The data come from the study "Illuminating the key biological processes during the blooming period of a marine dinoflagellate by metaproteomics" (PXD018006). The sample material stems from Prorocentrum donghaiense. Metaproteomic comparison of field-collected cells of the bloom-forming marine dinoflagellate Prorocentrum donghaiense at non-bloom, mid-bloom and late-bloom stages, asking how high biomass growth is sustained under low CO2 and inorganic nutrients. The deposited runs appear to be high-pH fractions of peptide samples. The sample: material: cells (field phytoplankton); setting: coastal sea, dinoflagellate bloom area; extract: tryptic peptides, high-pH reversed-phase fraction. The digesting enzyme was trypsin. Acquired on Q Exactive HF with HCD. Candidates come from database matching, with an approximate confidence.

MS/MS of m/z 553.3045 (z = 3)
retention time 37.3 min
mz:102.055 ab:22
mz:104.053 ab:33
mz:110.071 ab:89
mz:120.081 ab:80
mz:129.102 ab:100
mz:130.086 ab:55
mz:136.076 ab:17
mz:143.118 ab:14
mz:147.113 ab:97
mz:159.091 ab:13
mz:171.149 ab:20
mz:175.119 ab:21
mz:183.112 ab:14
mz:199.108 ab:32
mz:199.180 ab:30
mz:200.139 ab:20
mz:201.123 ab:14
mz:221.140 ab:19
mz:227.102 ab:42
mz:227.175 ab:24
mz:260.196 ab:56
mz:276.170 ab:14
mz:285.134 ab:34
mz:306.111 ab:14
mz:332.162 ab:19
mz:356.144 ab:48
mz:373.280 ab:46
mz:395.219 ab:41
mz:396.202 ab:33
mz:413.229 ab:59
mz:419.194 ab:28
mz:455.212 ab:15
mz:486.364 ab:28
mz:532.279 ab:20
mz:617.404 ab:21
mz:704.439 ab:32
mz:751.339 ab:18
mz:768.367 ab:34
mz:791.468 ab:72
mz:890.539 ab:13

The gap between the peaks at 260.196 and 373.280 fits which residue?
The interval measures 113.084 and matches leucine or isoleucine (L/I), residue mass 113.084.

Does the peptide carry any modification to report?
No reportable modification.

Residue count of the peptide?
14 residues long.

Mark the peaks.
{"102.055": "Imm-E", "104.053": "Imm-M", "110.071": "Imm-H", "120.081": "Imm-F", "129.102": "y(1)-H2O", "130.086": "y(1)-NH3", "147.113": "y(1)", "199.108": "internal PE-CO", "199.180": "internal IL-CO", "227.102": "internal PE", "227.175": "internal IL", "260.196": "y(2)", "276.170": "b(2)", "285.134": "internal FH", "306.111": "internal SSM", "332.162": "internal SMI", "356.144": "internal PEE", "373.280": "y(3)", "395.219": "b(3)-H2O", "396.202": "b(3)-NH3", "413.229": "b(3)", "419.194": "internal SSMI", "455.212": "internal PEEV", "486.364": "y(4)", "617.404": "y(5)", "704.439": "y(6)", "751.339": "b(6)-NH3", "768.367": "b(6)", "791.468": "y(7)", "890.539": "y(8)"}

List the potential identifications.
KFHPEEVSSMILLK
Chance of being right: 0.99

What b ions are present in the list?
b2, b3 and b6.